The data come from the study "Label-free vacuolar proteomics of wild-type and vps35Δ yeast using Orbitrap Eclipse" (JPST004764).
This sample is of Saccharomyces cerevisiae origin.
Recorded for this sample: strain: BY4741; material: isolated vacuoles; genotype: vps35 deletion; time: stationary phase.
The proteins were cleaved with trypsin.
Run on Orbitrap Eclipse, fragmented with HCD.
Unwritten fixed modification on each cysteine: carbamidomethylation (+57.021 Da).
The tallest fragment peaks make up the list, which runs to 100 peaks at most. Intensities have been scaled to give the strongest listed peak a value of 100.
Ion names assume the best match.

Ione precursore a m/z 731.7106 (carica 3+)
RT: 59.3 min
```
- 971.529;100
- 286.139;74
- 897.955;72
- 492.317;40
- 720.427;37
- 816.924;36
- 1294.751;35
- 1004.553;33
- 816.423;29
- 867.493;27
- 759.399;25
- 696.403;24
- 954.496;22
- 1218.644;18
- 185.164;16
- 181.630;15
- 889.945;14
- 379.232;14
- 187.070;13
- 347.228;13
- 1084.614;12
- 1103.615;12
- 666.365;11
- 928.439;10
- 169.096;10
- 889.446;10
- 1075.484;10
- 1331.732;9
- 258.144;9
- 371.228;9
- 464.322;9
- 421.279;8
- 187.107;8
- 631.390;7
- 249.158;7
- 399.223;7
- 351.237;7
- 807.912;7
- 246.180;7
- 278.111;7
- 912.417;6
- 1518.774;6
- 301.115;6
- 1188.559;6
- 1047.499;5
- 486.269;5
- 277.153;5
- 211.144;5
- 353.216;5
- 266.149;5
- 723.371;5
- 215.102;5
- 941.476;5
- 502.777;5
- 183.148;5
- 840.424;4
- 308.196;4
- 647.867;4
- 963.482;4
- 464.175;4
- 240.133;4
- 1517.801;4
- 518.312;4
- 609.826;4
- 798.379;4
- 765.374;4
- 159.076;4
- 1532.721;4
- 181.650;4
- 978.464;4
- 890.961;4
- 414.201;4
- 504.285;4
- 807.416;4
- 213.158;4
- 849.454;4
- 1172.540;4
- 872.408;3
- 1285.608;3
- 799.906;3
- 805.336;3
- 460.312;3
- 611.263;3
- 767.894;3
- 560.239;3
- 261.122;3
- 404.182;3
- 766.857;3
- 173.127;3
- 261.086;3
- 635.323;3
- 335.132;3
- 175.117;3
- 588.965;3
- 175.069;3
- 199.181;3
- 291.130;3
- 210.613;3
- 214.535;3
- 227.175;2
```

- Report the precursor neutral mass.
  Applying (m/z − 1.00728) × 3 yields 2192.110 Da.

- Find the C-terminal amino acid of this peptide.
  Lysine, K.

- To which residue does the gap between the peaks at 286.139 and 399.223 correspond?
  Subtraction gives 113.084, which matches the residue mass of leucine or isoleucine (L/I) (113.084).

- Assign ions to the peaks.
  * 159.076 = a2
* 185.164 = internal-VI-CO
* 187.070 = b2
* 187.107 = internal-DV-CO
* 213.158 = internal-VI
* 215.102 = internal-DV
* 246.180 = y2
* 249.158 = internal-IY-CO
* 258.144 = a3
* 261.122 = internal-PY
* 277.153 = internal-IY
* 278.111 = internal-YN
* 286.139 = b3
* 301.115 = internal-NGE
* 335.132 = internal-YNG
* 347.228 = y3
* 371.228 = a4
* 399.223 = b4
* 460.312 = y4
* 464.175 = internal-YNGE
* 502.777 = y8(2+)
* 609.826 = y10(2+)
* 666.365 = y11(2+)
* 720.427 = y6
* 759.399 = y13(2+)
* 807.416 = y14-H2O(2+)
* 807.912 = y14-NH3(2+)
* 816.423 = y14(2+)
* 816.924 = y14(2+) M+1
* 867.493 = y7
* 889.446 = y15-NH3(2+)
* 889.945 = y15-NH3(2+) M+1
* 897.955 = y15(2+)
* 954.496 = y16(2+)
* 1004.553 = y8
* 1103.615 = y9
* 1172.540 = b11-NH3
* 1218.644 = y10
* 1331.732 = y11
* 1517.801 = y13

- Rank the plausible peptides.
  1) ADVIYNGELDVHFPYLTVK 0.99

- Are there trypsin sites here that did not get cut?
  There are none.

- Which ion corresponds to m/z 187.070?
  m/z: 187.070 | Ion: b2 | Description: the first 2 residues (AD), charge 1+